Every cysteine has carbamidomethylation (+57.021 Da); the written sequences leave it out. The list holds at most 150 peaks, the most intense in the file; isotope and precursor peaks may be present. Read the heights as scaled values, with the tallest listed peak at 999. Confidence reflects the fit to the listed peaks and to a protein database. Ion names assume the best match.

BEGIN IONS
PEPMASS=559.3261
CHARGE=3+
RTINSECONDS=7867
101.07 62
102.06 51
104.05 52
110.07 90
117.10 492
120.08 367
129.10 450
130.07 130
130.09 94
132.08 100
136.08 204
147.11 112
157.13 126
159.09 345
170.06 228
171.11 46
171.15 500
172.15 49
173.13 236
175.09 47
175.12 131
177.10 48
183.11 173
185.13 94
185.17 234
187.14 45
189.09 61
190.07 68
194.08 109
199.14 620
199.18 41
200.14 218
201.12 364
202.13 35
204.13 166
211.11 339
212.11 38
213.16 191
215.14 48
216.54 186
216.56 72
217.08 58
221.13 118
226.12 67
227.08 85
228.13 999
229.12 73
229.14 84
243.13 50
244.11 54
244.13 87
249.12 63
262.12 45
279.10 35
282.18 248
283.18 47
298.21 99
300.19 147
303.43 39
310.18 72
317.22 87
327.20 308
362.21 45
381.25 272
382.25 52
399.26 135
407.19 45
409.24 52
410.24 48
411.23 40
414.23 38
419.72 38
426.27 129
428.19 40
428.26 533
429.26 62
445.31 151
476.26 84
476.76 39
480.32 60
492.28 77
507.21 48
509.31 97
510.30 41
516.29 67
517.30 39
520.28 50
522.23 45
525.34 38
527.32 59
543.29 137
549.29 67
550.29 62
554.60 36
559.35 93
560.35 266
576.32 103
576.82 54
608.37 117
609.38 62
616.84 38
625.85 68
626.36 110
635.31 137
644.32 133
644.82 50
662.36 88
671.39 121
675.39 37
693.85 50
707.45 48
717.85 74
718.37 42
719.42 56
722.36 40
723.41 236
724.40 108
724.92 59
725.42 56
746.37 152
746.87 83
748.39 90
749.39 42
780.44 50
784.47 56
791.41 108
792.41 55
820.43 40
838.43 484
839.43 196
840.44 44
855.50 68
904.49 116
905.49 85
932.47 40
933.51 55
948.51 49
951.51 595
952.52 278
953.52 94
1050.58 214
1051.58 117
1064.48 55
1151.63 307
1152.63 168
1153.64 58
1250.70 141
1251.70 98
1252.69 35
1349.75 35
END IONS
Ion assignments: 101.07 [Imm-Q], 129.10 [y1-H2O+], 130.09 [y1-NH3+], 136.08 [Imm-Y], 147.11 [y1+], 200.14 [a2+], 204.13 [y2+], 211.11 [b2-NH3+], 212.11 [b2-NH3+ M+1], 228.13 [b2+], 229.14 [b2+ M+1], 298.21 [internal VVV], 300.19 [y3-NH3+], 310.18 [b3-NH3+], 317.22 [y3+], 327.20 [b3+], 362.21 [y6++], 399.26 [internal VVVT], 407.19 [internal YDK], 409.24 [b4-NH3+], 414.23 [internal DKIG], 419.72 [y7++], 426.27 [b4+], 445.31 [y4+], 476.26 [y8++], 476.76 [y8++ M+1], 507.21 [internal LDYD], 520.28 [internal YDKI], 525.34 [b5+], 576.32 [y10++], 576.82 [y10++ M+1], 608.37 [b6-H2O+], 609.38 [b6-H2O+ M+1], 616.84 [y11-H2O++], 625.85 [y11++], 675.39 [y12++], 707.45 [b7-H2O+], 723.41 [y6+], 724.40 [y6+ M+1], 724.92 [y13++], 725.42 [y13++ M+1], 780.44 [y14-NH3++], 820.43 [y7-H2O+], 838.43 [y7+], 839.43 [y7+ M+1], 840.44 [y7+ M+2], 933.51 [y8-H2O+], 951.51 [y8+], 952.52 [y8+ M+1], 953.52 [y8+ M+2], 1050.58 [y9+], 1051.58 [y9+ M+1], 1151.63 [y10+], 1152.63 [y10+ M+1], 1153.64 [y10+ M+2], 1250.70 [y11+], 1251.70 [y11+ M+1]
What it could be:
  VQVVVTVLDYDKIGK, toss-up
  VQVVVTVLDYDKLGK, toss-up
I/L variants: identical fragment masses.
Neutral mass: 1674.956 Da
Another precursor seems to contribute: WGFGMDEALKDPVGR, charge 3, m/z 559.94; its peaks: 175.12 [y1+], 244.11 [b2+], 428.26 [y4+], 543.29 [y5+], 671.39 [y6+], 784.47 [y7+], 855.50 [y8+]

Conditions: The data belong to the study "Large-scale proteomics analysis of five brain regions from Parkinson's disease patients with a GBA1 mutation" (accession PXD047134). The biological material was derived from Homo sapiens. Experimental condition: material: brain tissue; clinical group: idiopathic Parkinson's disease. Cleavage enzyme: trypsin. MS/MS on Q Exactive HF, fragmentation by HCD.